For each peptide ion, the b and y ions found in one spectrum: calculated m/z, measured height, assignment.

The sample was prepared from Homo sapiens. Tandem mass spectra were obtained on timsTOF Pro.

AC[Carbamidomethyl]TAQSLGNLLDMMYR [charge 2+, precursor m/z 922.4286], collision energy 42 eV
* 232.075 (75) <b2>
* 338.182 (90) <y2>
* 469.223 (60) <y3>
* 532.218 (48) <b5>
* 600.263 (100) <y4>
* 619.250 (28) <b6>
* 715.290 (72) <y5>
* 732.334 (49) <b7>
* 828.374 (38) <y6>
* 903.399 (10) <b9>
* 941.458 (40) <y7>
* 1016.483 (19) <b10>
* 1055.501 (59) <y8>
* 1112.523 (76) <y9>
* 1129.567 (53) <b11>
* 1225.607 (46) <y10>
* 1312.639 (23) <y11>

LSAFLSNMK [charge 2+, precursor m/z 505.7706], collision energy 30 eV
* 392.196 (44) <y3>
* 479.228 (62) <y4>
* 592.312 (100) <y5>
* 739.381 (24) <y6>
* 810.418 (40) <y7>
* 897.450 (35) <y8>

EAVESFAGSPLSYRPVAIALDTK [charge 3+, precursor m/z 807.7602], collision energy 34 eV
* 300.155 (65) <b3>
* 363.187 (55) <y3>
* 429.198 (64) <b4>
* 516.230 (24) <b5>
* 547.309 (34) <y5>
* 663.298 (50) <b6>
* 731.430 (16) <y7>
* 734.336 (49) <b7>
* 772.446 (24) <y14²⁺>
* 791.357 (28) <b8>
* 815.962 (37) <y15²⁺>
* 844.473 (100) <y16²⁺>
* 878.389 (28) <b9>
* 879.991 (36) <y17²⁺>
* 881.444 (16) <b17²⁺>
* 953.525 (58) <y18²⁺>
* 997.041 (41) <y19²⁺>
* 1061.563 (70) <y20²⁺>
* 1088.526 (42) <b11>
* 1111.097 (57) <y21²⁺>
* 1246.715 (22) <y11>

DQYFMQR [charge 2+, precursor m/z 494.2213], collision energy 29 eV
* 303.178 (42) <y2>
* 407.156 (54) <b3>
* 434.218 (57) <y3>
* 581.286 (100) <y4>
* 685.265 (34) <b5>
* 744.350 (61) <y5>

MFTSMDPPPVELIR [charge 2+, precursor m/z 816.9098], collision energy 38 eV
* 279.116 (37) <b2>
* 467.196 (33) <b4>
* 530.330 (43) <y4>
* 713.263 (14) <b6>
* 726.451 (36) <y6>
* 823.504 (22) <y7>
* 920.556 (100) <y8>
* 1035.583 (25) <y9>
* 1166.624 (23) <y10>
* 1253.656 (29) <y11>
* 1354.703 (33) <y12>

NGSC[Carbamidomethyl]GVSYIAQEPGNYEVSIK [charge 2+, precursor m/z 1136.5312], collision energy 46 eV
* 909.468 (73) <y8>
* 1006.520 (65) <y9>
* 1135.563 (47) <y10>
* 1137.499 (100) <b11>
* 1263.622 (67) <y11>
* 1334.659 (75) <y12>

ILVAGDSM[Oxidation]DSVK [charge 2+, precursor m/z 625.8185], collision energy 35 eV
* 227.175 (41) <b2>
* 326.244 (58) <b3>
* 682.308 (100) <y6>
* 854.356 (50) <y8>
* 925.393 (72) <y9>
* 1024.462 (74) <y10>
* 1137.546 (67) <y11>

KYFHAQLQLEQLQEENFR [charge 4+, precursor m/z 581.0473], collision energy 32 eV
* 388.198 (59) <b6²⁺>
* 436.230 (62) <y3>
* 444.740 (89) <b7²⁺>
* 508.769 (87) <b8²⁺>
* 532.262 (53) <y8²⁺>
* 565.311 (69) <b9²⁺>
* 629.833 (74) <b10²⁺>
* 647.330 (52) <b5>
* 694.315 (40) <y5>
* 775.389 (37) <b6>
* 822.374 (8) <y6>
* 888.473 (22) <b7>
* 1016.531 (100) <b8>
* 1258.658 (30) <b10>